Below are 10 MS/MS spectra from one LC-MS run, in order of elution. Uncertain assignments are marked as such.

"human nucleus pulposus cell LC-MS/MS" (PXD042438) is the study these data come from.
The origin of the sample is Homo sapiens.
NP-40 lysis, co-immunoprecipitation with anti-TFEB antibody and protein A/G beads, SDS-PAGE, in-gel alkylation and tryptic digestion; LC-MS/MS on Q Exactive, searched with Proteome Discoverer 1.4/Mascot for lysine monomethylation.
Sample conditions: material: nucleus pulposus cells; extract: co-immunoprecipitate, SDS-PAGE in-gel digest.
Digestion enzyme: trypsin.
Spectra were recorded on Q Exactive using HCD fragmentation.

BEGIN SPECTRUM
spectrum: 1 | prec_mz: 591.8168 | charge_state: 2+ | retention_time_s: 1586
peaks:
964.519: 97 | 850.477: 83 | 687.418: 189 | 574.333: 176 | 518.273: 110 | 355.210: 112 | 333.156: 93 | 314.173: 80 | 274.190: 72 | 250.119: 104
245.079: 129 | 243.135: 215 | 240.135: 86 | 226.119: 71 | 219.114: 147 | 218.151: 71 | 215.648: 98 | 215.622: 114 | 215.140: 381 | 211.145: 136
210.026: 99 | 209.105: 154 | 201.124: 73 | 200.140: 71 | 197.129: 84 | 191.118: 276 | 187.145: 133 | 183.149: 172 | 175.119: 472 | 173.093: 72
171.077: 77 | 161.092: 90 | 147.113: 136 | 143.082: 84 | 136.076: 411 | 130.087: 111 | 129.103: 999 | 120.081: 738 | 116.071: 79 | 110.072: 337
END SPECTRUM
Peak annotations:
ion	m/z
y(1)	175.119
y(2)	274.190
y(4)	574.333
y(5)	687.418
y(6)	850.477
y(7)	964.519
y(8)++	518.273
b(2)	219.114
b(3)	333.156
a(2)	191.118
Imm-F	120.081
Imm-Y	136.076
Candidate: FANYIDK[Carbamidomethyl]VR - uncertain, 40% or FANYID[Carbamidomethyl]KVR - outside chance, 30%
Same sequence; the site is what is uncertain.
Measured neutral mass: 1181.619 Da

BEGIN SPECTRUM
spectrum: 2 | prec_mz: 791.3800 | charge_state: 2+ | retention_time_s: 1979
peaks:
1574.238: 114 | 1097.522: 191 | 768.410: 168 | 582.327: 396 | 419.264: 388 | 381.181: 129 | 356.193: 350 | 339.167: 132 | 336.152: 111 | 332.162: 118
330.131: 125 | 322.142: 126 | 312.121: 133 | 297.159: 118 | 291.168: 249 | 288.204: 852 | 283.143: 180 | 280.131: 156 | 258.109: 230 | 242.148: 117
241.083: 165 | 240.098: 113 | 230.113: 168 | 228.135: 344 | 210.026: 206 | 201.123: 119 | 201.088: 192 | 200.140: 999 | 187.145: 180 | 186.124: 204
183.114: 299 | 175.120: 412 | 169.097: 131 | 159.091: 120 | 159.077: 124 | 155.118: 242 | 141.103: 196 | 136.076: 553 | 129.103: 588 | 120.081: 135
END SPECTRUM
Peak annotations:
ion	m/z
y(2)	291.168
y(3)	419.264
y(4)	582.327
y(5)	768.410
y(8)	1097.522
b(2)	228.135
b(3)	356.193
y(1)-H2O	186.124
b(3)-NH3	339.167
a(2)	200.140
internal EAE-H2O	312.121
internal EAE	330.131
Imm-Y	136.076
Imm-W	159.091
Candidate: NLQEAEEWYKSK[Carbamidomethyl] - outside chance, 25% or NLQEAEEWYK[Carbamidomethyl]SK - outside chance, 25%
Same sequence; the site is what is uncertain.
Measured neutral mass: 1580.745 Da

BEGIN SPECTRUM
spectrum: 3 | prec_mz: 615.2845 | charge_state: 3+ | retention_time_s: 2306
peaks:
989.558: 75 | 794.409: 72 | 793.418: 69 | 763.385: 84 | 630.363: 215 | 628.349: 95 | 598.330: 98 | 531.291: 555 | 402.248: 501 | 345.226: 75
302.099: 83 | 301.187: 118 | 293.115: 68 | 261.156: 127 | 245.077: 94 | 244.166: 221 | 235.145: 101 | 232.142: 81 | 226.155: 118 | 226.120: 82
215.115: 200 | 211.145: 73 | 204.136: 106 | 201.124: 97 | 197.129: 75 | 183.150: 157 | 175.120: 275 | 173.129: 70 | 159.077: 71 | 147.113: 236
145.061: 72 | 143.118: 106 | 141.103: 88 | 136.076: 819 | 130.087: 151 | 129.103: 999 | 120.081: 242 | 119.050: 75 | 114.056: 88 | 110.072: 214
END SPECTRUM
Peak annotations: none
Candidate: not identified
Measured neutral mass: 1842.832 Da

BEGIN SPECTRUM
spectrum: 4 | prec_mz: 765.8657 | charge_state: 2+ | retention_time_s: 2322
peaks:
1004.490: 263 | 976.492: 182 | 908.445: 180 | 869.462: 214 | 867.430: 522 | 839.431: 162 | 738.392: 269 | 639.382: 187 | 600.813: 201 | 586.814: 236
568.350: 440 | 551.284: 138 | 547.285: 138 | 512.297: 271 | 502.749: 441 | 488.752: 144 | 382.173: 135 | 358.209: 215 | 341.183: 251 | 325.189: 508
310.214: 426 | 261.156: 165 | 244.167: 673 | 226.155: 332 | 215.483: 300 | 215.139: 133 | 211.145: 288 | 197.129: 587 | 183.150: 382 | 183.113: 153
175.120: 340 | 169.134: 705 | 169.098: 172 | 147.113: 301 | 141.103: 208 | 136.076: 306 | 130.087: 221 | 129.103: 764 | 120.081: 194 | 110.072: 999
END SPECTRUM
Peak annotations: none
Candidate: no peptide assigned
Measured neutral mass: 1529.717 Da

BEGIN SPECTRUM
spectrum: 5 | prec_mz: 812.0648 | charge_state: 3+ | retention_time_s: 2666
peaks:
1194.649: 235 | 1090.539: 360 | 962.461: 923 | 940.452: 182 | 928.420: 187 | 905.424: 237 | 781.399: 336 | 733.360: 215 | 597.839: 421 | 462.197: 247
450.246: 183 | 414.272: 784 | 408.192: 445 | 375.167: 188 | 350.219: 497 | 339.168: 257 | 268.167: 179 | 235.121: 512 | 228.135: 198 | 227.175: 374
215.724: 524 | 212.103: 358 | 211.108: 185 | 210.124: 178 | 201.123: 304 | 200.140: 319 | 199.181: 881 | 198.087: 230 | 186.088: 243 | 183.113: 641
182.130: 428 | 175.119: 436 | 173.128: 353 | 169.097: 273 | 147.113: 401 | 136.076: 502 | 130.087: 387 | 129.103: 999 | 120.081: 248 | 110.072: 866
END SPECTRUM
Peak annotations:
ion	m/z
y(1)	175.119
y(7)	905.424
y(8)	962.461
y(9)	1090.539
b(2)	228.135
b(2)-H2O	210.124
b(2)-NH3	211.108
b(3)-NH3	339.168
b(8)-H2O	928.420
a(2)	200.140
internal LTC[Carbamidomethyl]	375.167
Candidate: QVQSLTC[Carbamidomethyl]EVDALKGTNE[Carbamidomethyl]SLER - outside chance, 20% or QVQSLTC[Carbamidomethyl]EVDALKGTNESLE[Carbamidomethyl]R - outside chance, 20%
Same sequence; the site is what is uncertain.
Measured neutral mass: 2433.173 Da

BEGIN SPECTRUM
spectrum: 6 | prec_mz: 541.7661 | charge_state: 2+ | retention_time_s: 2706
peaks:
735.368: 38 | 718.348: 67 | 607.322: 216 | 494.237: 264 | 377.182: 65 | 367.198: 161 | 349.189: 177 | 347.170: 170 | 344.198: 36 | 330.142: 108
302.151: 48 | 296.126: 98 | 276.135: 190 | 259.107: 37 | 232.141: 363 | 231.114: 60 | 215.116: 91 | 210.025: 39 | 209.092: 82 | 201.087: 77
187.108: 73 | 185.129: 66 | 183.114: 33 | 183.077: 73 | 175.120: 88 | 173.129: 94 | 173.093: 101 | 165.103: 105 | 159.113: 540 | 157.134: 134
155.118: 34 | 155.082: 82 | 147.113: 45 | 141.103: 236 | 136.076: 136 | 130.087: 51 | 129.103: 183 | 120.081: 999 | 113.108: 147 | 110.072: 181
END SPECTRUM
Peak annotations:
ion	m/z
y(1)	175.120
y(2)	347.170
y(3)	494.237
y(4)	607.322
b(2)	201.087
b(2)-H2O	183.077
b(3)-H2O	330.142
a(2)	173.093
Imm-F	120.081
Candidate: EAFQLFD[Carbamidomethyl]R - uncertain, 50%
Measured neutral mass: 1081.518 Da

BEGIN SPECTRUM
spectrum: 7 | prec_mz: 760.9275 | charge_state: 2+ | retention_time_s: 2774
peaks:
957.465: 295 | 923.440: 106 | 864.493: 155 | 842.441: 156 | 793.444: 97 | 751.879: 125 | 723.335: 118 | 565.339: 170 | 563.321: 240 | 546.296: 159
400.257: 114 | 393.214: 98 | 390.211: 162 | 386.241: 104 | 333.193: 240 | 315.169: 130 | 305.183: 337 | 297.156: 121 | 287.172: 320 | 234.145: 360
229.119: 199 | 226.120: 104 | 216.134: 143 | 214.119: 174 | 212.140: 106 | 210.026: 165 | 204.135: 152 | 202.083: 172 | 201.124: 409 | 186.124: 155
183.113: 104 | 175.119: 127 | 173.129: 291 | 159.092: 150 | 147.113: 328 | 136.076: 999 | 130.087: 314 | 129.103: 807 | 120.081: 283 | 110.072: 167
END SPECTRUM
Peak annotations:
ion	m/z
y(1)	147.113
y(2)	234.145
y(3)	305.183
y(5)	565.339
y(7)	793.444
y(8)	864.493
b(2)	201.124
b(3)	315.169
y(1)-H2O	129.103
y(1)-NH3	130.087
y(2)-H2O	216.134
y(4)-H2O	400.257
b(2)-H2O	183.113
b(3)-H2O	297.156
a(2)	173.129
a(3)	287.172
internal NV-CO	186.124
internal SN	202.083
internal NV	214.119
internal LD	229.119
Imm-F	120.081
Candidate: ISNVNKALDFIASK via the M+1 peak - secure, 98%
Modifications: none | Calculated monoisotopic mass: 1518.8406 Da | Species: Homo sapiens | Measured neutral mass: 1519.840 Da (M+1 peak)

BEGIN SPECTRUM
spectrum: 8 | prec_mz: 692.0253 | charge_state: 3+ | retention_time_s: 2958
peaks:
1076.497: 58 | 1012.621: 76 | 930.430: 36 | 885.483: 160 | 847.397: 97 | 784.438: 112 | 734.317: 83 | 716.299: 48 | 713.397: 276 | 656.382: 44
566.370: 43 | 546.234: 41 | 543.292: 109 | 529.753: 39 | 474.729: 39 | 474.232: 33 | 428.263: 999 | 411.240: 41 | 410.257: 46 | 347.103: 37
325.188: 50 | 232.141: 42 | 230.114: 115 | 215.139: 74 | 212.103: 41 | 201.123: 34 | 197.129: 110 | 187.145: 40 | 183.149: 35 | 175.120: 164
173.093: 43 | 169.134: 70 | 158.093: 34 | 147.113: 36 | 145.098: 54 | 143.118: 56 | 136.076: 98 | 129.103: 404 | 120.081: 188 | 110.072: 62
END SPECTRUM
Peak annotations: none
Candidate: no peptide assigned
Measured neutral mass: 2073.054 Da

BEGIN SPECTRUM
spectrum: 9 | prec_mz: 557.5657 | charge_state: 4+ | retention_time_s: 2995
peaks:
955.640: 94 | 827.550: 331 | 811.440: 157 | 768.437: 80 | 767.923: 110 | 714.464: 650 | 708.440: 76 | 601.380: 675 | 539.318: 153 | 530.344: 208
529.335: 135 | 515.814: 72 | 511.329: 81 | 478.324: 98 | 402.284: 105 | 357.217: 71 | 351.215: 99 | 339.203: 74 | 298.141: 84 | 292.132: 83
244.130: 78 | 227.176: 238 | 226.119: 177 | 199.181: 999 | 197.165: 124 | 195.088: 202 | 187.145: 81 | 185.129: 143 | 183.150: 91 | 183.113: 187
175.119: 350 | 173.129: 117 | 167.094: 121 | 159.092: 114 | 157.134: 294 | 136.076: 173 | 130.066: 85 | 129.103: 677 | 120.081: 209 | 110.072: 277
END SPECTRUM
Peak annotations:
ion	m/z
y(1)	175.119
y(3)	402.284
y(4)	530.344
y(5)	601.380
y(6)	714.464
y(7)	827.550
y(8)	955.640
y(8)++	478.324
y(13)++	767.923
y(14)++	811.440
b(2)	227.176
a(2)	199.181
internal IA-CO	157.134
internal GH-CO	167.094
internal IA	185.129
internal GH	195.088
internal DK	244.130
internal SGF	292.132
internal DKL	357.217
Imm-H	110.072
Imm-F	120.081
Candidate: IIALGHSGFEMDKLIAQKVR via the M+1 peak - secure, 99%
Modifications: none | Calculated monoisotopic mass: 2225.2354 Da | Species: Homo sapiens | Measured neutral mass: 2226.234 Da (M+1 peak)

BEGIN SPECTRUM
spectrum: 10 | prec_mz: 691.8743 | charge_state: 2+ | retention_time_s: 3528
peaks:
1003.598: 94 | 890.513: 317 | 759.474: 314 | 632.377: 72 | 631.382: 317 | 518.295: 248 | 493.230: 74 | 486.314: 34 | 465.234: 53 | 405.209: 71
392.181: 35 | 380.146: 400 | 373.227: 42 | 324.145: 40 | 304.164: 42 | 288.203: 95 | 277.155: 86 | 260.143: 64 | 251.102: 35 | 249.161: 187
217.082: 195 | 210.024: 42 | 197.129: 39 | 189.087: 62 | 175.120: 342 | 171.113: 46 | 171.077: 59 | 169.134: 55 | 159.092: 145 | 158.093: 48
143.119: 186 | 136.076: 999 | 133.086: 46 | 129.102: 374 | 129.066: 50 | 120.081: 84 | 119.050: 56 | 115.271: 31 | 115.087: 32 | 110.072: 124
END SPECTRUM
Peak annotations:
ion	m/z
y(1)	175.120
y(2)	304.164
y(3)	405.209
y(4)	518.295
y(5)	631.382
y(6)	759.474
y(7)	890.513
y(8)	1003.598
b(2)	217.082
b(3)	380.146
b(4)	493.230
y(1)-NH3	158.093
a(2)	189.087
a(4)	465.234
internal YL-CO	249.161
internal MK	260.143
internal YL	277.155
internal LMK	373.227
internal DYL	392.181
internal LMKI	486.314
Imm-Y	136.076
Candidate: TDYLMKILTER - secure, 99%
Modifications: none | Calculated monoisotopic mass: 1381.7275 Da | Precursor error: +4.7 ppm | Measured neutral mass: 1381.734 Da